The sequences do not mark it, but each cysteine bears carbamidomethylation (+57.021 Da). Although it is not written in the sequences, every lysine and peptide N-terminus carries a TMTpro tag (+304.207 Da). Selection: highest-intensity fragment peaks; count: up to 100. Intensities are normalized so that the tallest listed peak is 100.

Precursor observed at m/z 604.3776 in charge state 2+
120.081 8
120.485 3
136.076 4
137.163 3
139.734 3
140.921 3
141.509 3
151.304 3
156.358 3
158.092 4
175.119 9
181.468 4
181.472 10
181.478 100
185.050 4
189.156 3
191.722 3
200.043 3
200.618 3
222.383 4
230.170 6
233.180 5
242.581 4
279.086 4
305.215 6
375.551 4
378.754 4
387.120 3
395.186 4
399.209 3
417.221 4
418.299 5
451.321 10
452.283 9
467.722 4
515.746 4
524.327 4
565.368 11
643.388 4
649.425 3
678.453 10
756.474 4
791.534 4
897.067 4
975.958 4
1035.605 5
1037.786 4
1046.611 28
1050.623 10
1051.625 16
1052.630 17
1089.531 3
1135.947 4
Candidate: FILIQNR, probability 98%
Monoisotopic mass: 1206.7409 Da
Error: -0.2 ppm
Explained intensity: 20%
Cleavages seen: 5 of 6
Precursor neutral mass: 1206.741 Da
Peak annotations: 175.12 -> y1 | 417.22 -> y3 | 643.39 -> y5 | 756.47 -> y6 | 452.28 -> b1 | 565.37 -> b2 | 678.45 -> b3 | 791.53 -> b4 | 158.09 -> y1-NH3 | 399.21 -> y3-H2O | 120.08 -> imm F | 305.22 -> cleaved tag

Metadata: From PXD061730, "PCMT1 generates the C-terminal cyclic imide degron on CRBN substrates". Species listed for the study: Homo sapiens and Mus musculus. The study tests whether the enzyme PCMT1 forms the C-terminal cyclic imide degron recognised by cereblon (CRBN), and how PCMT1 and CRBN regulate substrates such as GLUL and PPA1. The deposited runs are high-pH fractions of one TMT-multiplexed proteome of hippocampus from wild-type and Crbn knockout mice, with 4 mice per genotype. Sample details: run type: fraction series; material: hippocampus; tmt channels: wild type and Crbn knockout mice (4 each); fraction: 14. Proteins were cut into peptides with trypsin. Acquisition details: instrument Orbitrap Eclipse, fragmentation HCD.